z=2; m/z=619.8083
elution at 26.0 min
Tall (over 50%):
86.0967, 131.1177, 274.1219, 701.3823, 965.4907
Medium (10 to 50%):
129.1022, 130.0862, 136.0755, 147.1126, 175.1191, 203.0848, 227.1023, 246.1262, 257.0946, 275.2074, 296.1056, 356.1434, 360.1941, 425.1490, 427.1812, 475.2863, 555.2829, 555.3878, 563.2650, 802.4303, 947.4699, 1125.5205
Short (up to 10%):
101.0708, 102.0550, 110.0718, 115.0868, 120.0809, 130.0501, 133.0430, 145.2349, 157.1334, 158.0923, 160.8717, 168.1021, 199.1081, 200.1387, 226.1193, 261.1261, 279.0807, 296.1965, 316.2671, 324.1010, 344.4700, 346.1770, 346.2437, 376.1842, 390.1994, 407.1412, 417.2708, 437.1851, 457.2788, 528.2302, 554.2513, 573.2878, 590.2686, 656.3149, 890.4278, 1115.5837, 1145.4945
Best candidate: IC(cam)YTPEEAKK - 0.99
Chemical formula: C54H87N13O18S; Calculated monoisotopic mass: 1237.6013 Da; Intensity explained: 73%; Bond coverage: 8 of 9; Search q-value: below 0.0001; Residues the ladder does not order: P5-E6
Fragment ions: 86.0967 = immonium L/I, 701.3823 = y6, 965.4907 = y8, 274.1219 = b2, 129.1022 = y1-H2O, 802.4303 = y7, 136.0755 = immonium Y, 147.1126 = y1, 296.1056 = internal C(cam)Y-CO, 356.1434 = internal PEE, 427.1812 = internal PEEA, 1125.5205 = y9, 246.1262 = a2, 227.1023 = internal PE, 130.0862 = y1-NH3, 425.1490 = internal C(cam)YT, 275.2074 = y2, 563.2650 = y9^2, 475.2863 = y4, 133.0430 = immonium C(cam), 324.1010 = internal C(cam)Y, 102.0550 = immonium E, 346.2437 = y3, 457.2788 = y4-H2O, 437.1851 = b3, 200.1387 = internal AK, 407.1412 = internal C(cam)YT-H2O, 199.1081 = internal TP

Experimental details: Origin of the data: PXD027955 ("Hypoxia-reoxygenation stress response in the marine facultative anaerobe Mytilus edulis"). Sample species: Mytilus edulis. The sample: material: digestive gland mitochondria; extract: phosphoprotein enrichment; treatment: normoxic control. Proteins were subjected to digestion with trypsin. MS instrument: Q Exactive.